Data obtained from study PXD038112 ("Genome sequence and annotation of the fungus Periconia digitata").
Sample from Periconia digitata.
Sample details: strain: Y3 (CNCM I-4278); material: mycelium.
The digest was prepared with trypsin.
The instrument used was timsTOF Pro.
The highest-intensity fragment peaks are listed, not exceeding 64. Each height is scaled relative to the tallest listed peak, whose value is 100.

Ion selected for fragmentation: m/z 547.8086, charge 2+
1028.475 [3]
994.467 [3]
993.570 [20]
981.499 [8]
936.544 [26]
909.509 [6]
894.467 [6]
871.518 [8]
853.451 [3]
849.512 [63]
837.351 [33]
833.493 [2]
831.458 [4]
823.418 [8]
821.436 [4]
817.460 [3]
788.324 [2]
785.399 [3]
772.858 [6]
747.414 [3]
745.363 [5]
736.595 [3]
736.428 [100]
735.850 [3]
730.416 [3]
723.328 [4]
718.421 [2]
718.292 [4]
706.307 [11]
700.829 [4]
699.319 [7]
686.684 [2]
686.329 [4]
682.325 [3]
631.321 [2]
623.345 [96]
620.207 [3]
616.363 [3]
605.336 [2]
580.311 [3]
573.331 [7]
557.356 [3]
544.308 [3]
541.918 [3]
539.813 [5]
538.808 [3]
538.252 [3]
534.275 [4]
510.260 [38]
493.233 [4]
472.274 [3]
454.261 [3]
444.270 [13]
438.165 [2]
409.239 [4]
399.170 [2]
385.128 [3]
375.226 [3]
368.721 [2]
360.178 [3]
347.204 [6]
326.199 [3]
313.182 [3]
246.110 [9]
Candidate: TGSLLLYTAR (99%)
Mass error: -9.6 ppm
Observed mass: 1093.603 Da
Order taken from the database: T8-R10
Assignments: 246.110: b3, 347.204: y3, 368.721: y6++, 454.261: b5-H2O, 472.274: b5, 493.233: y4-NH3, 510.260: y4, 538.808: parent-H2O++, 605.336: y5-H2O, 623.345: y5, 718.421: y6-H2O, 730.416: b7-H2O, 736.428: y6, 831.458: b8-H2O, 849.512: y7, 936.544: y8, 993.570: y9